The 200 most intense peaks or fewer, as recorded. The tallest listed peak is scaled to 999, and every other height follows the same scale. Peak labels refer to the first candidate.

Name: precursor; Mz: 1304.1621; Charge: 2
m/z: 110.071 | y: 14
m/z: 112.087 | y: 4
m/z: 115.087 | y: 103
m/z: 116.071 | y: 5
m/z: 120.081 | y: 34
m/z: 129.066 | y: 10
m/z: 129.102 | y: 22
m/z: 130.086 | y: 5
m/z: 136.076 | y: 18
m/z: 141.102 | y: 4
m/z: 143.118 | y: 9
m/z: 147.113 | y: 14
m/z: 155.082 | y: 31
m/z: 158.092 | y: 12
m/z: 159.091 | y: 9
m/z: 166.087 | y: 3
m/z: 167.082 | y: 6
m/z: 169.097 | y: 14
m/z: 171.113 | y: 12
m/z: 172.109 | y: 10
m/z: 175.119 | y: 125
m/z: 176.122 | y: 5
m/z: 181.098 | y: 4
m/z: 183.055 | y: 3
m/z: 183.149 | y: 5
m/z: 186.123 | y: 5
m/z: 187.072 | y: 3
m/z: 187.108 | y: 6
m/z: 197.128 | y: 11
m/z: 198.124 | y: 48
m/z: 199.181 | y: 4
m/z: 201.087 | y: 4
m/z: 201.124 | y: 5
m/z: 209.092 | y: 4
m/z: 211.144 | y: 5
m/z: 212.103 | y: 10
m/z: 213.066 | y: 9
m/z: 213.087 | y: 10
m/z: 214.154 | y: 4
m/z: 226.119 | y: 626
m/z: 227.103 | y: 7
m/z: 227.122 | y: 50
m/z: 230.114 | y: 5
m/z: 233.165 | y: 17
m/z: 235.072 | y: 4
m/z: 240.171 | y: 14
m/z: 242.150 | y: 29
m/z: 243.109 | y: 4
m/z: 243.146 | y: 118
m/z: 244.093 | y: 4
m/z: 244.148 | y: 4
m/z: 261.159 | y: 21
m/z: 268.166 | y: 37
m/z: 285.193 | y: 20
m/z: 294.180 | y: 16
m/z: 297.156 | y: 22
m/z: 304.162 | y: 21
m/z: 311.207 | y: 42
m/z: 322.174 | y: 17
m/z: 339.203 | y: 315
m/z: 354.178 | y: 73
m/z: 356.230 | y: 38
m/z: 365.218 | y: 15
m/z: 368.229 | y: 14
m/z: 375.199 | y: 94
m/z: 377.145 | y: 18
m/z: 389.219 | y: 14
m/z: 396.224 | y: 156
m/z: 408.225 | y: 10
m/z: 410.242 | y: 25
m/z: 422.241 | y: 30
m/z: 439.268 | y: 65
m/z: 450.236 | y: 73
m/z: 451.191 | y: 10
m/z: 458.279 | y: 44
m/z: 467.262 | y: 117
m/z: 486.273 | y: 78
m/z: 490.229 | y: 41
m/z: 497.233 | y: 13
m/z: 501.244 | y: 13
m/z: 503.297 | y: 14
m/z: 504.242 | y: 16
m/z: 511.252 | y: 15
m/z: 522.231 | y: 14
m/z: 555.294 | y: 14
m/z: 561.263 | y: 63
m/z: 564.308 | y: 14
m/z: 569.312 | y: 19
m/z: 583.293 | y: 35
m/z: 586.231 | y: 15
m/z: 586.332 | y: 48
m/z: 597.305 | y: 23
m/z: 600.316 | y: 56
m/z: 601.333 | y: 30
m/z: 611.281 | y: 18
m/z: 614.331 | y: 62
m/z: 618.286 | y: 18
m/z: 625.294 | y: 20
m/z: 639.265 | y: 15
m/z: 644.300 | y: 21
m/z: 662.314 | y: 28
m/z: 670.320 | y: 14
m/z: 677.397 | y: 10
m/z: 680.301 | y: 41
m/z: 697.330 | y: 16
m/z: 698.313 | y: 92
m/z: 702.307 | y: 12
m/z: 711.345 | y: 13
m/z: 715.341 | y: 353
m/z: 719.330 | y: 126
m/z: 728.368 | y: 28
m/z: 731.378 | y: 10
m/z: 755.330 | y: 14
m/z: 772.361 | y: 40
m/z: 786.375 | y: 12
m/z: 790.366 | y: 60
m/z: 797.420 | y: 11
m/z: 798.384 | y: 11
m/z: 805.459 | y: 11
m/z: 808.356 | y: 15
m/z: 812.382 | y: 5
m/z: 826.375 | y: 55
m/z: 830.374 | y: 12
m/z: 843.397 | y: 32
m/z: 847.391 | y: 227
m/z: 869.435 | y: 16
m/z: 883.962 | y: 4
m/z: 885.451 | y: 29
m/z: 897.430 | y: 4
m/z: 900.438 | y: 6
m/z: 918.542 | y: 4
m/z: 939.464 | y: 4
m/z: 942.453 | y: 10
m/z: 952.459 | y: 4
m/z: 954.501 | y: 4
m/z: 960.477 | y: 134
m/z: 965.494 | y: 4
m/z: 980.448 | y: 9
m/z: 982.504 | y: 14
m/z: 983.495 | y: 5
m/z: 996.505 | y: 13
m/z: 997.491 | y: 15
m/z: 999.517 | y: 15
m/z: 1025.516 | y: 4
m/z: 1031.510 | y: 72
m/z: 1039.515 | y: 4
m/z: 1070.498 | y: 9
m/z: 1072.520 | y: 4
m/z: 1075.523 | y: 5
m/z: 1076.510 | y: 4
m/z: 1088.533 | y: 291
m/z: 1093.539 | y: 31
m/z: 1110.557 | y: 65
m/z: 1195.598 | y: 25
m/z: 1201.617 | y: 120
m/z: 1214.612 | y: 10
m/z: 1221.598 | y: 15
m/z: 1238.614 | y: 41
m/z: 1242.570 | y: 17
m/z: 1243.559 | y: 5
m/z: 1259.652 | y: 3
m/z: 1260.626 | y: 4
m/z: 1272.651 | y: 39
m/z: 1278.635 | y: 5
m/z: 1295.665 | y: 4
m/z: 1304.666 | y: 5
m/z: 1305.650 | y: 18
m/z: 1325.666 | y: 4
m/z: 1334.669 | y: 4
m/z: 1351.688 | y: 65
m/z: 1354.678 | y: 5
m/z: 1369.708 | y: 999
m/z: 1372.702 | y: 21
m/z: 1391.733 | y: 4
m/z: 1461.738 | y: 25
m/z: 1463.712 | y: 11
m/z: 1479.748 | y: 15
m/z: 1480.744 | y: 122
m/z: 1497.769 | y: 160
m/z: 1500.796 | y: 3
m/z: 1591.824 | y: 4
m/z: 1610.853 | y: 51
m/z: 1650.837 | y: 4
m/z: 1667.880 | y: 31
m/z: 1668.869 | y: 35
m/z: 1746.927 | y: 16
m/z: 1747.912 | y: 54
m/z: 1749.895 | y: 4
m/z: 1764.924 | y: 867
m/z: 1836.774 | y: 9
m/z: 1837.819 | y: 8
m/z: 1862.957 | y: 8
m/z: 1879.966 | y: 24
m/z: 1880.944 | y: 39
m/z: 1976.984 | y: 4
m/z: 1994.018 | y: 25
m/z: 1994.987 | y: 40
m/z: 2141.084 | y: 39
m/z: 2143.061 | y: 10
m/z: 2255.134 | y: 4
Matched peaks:
R-NH3 immonium: 112.087
F immonium: 120.081
b2: 129.066
internal AP-CO: 141.102
internal GL-CO: 143.118
internal PG: 155.082
y1-NH3: 158.092
internal AP: 169.097
internal GL: 171.113
y1: 175.119
y1 13C: 176.122
internal GE: 187.072
a3: 198.124
internal EA: 201.087
internal AGT-H2O: 212.103
internal DP: 213.087
internal QL-CO: 214.154
b3: 226.119
b3 13C: 227.122
internal AGT: 230.114
internal LF-CO: 233.165
internal QL: 242.150
internal LF: 261.159
internal PGL: 268.166
internal APQ: 297.156
y2: 304.162
internal PQL: 339.203
b4: 354.178
y3: 375.199
internal FND: 377.145
internal QLF: 389.219
internal PGLQ: 396.224
internal APQL: 410.242
a5: 439.268
b5-NH3: 450.236
b5: 467.262
internal PQLF: 486.273
internal LFND: 490.229
y4: 504.242
y5: 561.263
a6: 586.332
b6-NH3: 597.305
internal PQLFN: 600.316
b6: 614.331
y6-H2O: 644.300
y6: 662.314
y7-NH3: 702.307
b7-NH3: 711.345
internal PQLFND: 715.341
y7: 719.330
b7: 728.368
y8-H2O: 772.361
y8: 790.366
y17-NH3++: 797.420
b8-NH3: 826.375
b8: 843.397
y9: 847.391
y10: 960.477
b10-NH3: 980.448
y11: 1031.510
y12: 1088.533
b11-NH3: 1093.539
b11: 1110.557
y13: 1201.617
b12-NH3: 1221.598
b12: 1238.614
y14: 1272.651
y15-H2O: 1351.688
y15: 1369.708
y16-H2O: 1479.748
y16-NH3: 1480.744
y16: 1497.769
y17: 1610.853
y18-NH3: 1650.837
y18: 1667.880
y19-H2O: 1746.927
y19-NH3: 1747.912
y19: 1764.924
y20: 1879.966
y21-NH3: 1976.984
y22: 2141.084
Peptide call: GAPQLFNDPGLQPALGALGAGTGEAER, 99%
Bonds covered: 25 of 26
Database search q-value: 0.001

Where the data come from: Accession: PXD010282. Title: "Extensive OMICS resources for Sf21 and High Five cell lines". Species in the dataset: Spodoptera frugiperda and Trichoplusia ni. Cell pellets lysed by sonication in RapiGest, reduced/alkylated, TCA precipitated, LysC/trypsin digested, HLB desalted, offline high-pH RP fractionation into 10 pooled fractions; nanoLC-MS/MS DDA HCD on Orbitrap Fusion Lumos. Enzymatic digestion was performed using trypsin. These are deconvoluted peaks, so an ion of higher charge, the precursor included, can appear at its 1+ m/z.